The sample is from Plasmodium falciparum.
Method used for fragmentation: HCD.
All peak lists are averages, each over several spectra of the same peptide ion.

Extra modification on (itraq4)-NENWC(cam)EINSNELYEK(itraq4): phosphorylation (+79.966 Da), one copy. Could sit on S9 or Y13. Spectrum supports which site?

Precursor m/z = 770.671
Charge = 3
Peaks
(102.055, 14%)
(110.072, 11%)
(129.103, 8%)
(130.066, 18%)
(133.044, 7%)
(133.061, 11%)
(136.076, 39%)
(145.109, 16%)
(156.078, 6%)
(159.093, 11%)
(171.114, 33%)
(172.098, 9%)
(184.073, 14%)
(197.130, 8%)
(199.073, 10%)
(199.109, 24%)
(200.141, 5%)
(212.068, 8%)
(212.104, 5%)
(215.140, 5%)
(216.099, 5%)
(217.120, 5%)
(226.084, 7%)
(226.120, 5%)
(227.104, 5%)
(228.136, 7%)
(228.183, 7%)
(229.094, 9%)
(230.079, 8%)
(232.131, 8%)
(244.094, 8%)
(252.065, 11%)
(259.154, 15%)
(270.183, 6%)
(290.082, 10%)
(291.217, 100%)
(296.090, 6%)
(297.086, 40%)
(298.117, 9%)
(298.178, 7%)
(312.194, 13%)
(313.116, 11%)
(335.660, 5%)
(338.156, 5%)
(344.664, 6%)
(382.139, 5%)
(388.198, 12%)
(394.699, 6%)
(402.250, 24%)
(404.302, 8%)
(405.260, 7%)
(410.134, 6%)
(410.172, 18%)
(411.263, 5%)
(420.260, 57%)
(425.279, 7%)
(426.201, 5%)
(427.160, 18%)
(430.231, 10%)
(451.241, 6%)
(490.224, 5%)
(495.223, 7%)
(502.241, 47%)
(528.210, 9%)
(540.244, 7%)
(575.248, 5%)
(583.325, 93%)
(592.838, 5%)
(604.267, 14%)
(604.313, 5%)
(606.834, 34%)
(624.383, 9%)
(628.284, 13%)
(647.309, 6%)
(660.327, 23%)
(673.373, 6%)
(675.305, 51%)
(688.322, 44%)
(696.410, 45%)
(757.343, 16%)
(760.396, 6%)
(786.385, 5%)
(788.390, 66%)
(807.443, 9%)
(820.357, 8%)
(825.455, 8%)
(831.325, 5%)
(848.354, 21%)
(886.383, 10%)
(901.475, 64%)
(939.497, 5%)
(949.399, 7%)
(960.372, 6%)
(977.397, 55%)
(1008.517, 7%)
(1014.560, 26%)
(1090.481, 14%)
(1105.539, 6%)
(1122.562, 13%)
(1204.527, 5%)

The modified site is S9, giving (itraq4)-NENWC(cam)EINS(ph)NELYEK(itraq4). The modification must be on S9, not on Y13, to fit y3+ at 583.325, y4+ at 696.410 and y5+ at 825.455.

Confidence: 99%
Fragment matches: immonium E = 102.055, immonium C(cam) = 133.044, immonium Y = 136.076, tag ion = 145.109, immonium W = 159.093, internal IN-CO = 200.141, internal EN-CO = 216.099, internal EN-H2O = 226.084, internal IN = 228.136, internal EN = 244.094, b1+ = 259.154, internal C(cam)E = 290.082, y1+ = 291.217, b2+ = 388.198, y2-H2O+ = 402.250, y2+ = 420.260, b3+ = 502.241, y3+ = 583.325, a4+ = 660.327, b4+ = 688.322, y4+ = 696.410, y5-H2O+ = 807.443, a5+ = 820.357, y5+ = 825.455, b5-NH3+ = 831.325, b5+ = 848.354, y6+ = 939.497, a6+ = 949.399, b6-NH3+ = 960.372, b6+ = 977.397, y7-H3PO4+ = 1008.517, b7+ = 1090.481, y8-H3PO4+ = 1122.562, b8+ = 1204.527